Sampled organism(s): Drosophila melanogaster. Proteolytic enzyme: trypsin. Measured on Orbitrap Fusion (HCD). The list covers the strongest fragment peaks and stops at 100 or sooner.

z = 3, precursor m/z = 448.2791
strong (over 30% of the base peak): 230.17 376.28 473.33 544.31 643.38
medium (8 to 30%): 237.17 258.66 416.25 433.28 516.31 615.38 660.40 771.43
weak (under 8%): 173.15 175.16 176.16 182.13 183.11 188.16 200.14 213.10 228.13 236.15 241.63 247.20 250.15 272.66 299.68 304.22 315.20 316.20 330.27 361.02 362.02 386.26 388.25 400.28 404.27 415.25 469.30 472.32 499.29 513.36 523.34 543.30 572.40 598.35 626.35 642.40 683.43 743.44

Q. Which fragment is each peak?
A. 473.33 = y2, 544.31 = b2, 376.28 = y1, 643.38 = b3, 230.17 = cleaved tag, 416.25 = b1, 771.43 = b4, 237.17 = y2++, 615.38 = a3, 516.31 = a2, 743.44 = a4, 388.25 = a1, 572.40 = y3, 228.13 = int(QV), 626.35 = b3-NH3, 200.14 = int(QV-CO), 683.43 = y4-NH3

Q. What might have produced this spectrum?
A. [TMT6plex]-WQVQVPK[TMT6plex], very strong

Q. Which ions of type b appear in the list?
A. b1, b2, b3 and b4.